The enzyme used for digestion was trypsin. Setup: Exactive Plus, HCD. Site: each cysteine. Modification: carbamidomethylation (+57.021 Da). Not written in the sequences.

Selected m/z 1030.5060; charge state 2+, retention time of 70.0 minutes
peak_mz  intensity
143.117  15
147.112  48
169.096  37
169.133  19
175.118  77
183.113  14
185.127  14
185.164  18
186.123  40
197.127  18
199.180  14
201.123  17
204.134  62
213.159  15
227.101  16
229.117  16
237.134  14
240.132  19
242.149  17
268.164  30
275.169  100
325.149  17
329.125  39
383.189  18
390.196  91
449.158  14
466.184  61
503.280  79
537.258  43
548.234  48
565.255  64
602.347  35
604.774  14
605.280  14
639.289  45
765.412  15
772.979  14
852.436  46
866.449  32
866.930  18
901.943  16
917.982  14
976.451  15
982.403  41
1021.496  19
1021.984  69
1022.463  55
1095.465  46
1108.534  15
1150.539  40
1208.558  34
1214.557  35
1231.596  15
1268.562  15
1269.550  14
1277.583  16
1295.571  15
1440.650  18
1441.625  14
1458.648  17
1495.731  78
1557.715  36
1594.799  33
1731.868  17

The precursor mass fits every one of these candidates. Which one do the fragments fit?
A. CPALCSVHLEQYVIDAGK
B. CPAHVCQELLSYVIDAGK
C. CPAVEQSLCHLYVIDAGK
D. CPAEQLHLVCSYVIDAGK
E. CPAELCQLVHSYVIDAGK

B fits best. Match counts for b and y ions: 14 for A, 24 for B, 14 for C, 17 for D and 17 for E.

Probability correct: 90%
Interpreted peaks:
y1 +K 147.11
y2 +G 204.13
y3 +A 275.17
y4 +D 390.20
y5 +I 503.28
y6 +V 602.35
y7 +Y 765.41
y8 +S 852.44
y13 1495.73
y14 +V 1594.80
y15 +H 1731.87
y15++ 866.45
y16++ +A 901.94
b3 +CPA 329.13
b4 +H 466.18
b5 +V 565.26
b8 +CQE 982.40
b9 +L 1095.47
b9++ 548.23
b10 +L 1208.56
b10++ 604.77
b11 +S 1295.57
b12 +Y 1458.65
b13 +V 1557.72
y2-H2O 186.12
b11-H2O 1277.58
b11-H2O++ 639.29
b12-H2O 1440.65
b12-NH3 1441.63
a5 537.26
p-H2O++ 1021.50
p-NH3++ 1021.98
internal-PA 169.10
internal-LS-H2O 183.11
internal-VI-CO 185.16
internal-LS 201.12
internal-VI 213.16
internal-ID 229.12
internal-HV 237.13
b10++ M+1 605.28